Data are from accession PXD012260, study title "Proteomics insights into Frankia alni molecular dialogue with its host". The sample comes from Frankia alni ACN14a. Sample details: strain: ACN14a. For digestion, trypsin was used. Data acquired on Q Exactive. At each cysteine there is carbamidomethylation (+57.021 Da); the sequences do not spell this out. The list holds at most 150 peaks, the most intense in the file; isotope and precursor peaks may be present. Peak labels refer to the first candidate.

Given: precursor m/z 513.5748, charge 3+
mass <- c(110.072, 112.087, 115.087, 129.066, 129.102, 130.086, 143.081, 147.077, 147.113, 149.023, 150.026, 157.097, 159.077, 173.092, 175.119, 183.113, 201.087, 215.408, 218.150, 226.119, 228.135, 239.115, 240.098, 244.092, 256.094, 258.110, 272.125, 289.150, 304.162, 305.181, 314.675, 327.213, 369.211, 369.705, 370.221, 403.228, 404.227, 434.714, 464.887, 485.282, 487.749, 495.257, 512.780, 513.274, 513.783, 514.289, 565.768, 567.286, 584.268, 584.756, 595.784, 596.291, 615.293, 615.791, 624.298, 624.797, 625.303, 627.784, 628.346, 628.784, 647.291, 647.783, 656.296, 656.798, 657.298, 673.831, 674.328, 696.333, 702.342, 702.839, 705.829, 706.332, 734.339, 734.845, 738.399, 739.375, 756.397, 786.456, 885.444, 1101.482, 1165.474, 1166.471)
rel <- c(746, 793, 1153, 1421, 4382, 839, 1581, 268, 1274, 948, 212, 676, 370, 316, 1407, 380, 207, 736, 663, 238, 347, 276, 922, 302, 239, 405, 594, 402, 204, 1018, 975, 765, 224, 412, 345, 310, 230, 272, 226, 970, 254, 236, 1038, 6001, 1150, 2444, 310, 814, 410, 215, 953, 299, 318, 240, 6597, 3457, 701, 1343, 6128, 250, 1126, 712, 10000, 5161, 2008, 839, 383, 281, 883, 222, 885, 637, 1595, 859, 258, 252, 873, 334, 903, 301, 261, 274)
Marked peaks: R-NH3 immonium = 112.087, b2+ = 129.066, y1-H2O+ = 129.102, y1-NH3+ = 130.086, y1+ = 147.113, y2+ = 218.150, b3+ = 228.135, y3+ = 305.181, y10++ = 584.268, y11-CH4SO++ = 595.784, y11-CH4SO++ iso1 = 596.291, y12-CH4SO++ = 624.298, y12-CH4SO++ iso1 = 624.797, y12-CH4SO++ iso2 = 625.303, y11++ = 627.784, y12-H2O++ = 647.291, y12-NH3++ = 647.783, y12++ = 656.296, y12++ iso1 = 656.798, y12++ iso2 = 657.298, y13-CH4SO++ = 673.831, y13-CH4SO++ iso1 = 674.328, y14-CH4SO++ = 702.342, y14-CH4SO++ iso1 = 702.839, y13++ = 705.829, y13++ iso1 = 706.332, y14++ = 734.339, y14++ iso1 = 734.845
What it could be:
1. AGVGSEEM[Oxidation]RATESAK - 0.99
Formula: C60H103N19O26S
Monoisotopic mass: 1537.7042 Da
Intensity explained: 55%
Bonds covered: 8 of 14
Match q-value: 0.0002
From protein: Uncharacterized protein (FRAAL5893, Q0RDF1)
Measured neutral mass: 1537.703 Da
Likely co-fragmented peptide: AAEQPQVER [z=2] - b2+ = 143.081, y1+ = 175.119, b3+ = 272.125, y2+ = 304.162, y3+ = 403.228, y6+ = 756.397, y7+ = 885.444